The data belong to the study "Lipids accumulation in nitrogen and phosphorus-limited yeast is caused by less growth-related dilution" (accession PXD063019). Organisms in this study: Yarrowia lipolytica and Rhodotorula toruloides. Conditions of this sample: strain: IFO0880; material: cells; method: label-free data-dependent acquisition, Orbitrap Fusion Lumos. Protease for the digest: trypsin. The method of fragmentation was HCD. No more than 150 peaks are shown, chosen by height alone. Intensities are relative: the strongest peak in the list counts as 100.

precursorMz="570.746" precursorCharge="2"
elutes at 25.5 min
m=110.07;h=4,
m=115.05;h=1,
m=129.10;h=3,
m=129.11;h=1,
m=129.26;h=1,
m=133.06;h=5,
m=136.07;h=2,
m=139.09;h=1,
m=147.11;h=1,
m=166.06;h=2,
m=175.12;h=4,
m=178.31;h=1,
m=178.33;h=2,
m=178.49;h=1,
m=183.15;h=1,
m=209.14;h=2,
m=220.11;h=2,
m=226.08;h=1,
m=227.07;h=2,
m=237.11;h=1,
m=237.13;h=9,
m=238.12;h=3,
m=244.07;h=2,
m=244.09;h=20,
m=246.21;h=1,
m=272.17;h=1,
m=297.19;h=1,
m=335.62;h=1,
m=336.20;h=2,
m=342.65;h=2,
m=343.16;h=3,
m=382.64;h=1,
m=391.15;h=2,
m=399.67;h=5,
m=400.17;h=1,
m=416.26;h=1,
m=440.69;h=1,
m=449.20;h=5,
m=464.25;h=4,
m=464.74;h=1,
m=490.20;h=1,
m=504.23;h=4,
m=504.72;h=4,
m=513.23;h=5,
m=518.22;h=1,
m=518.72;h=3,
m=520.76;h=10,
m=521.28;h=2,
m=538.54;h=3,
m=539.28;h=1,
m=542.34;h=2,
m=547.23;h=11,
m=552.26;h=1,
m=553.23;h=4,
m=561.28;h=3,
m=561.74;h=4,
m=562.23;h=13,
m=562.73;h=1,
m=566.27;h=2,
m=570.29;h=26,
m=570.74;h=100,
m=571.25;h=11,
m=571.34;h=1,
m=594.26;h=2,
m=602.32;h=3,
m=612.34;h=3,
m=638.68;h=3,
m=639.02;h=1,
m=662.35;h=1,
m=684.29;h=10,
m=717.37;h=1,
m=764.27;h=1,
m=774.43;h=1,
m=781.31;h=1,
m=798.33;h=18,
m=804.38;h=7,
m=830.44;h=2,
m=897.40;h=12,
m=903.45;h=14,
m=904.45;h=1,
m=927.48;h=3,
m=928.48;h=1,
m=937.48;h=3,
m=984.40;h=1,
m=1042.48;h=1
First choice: DQVNHGSC[+125.0477]R [99%]
Formula: C44H69N17O17S
Calculated monoisotopic mass: 1139.4778 Da
Intensity explained: 61%
Bond coverage: 7 of 8
Cleavage: one end was not made by the enzyme
Matched peaks: imm(H) 110.07, y_1 175.12, b_2-H2O 226.08, b_2-NH3 227.07, b_2 244.09, y_5++ 342.65, b_3 343.16, y_6-NH3++ 391.15, y_6++ 399.67, y_6++ M+1 400.17, y_7-NH3++ 440.69, y_7++ 449.20, y_3 490.20, y_8-H2O++ 504.23, y_8-NH3++ 504.72, y_8++ 513.23, y_4 547.23, precursor-H2O++ 561.74, precursor-NH3++ 562.23, precursor-NH3++ M+1 562.73, a_5 566.27, precursor++ 570.74, precursor++ M+1 571.25, b_5 594.26, y_5 684.29, y_6 798.33, y_7 897.40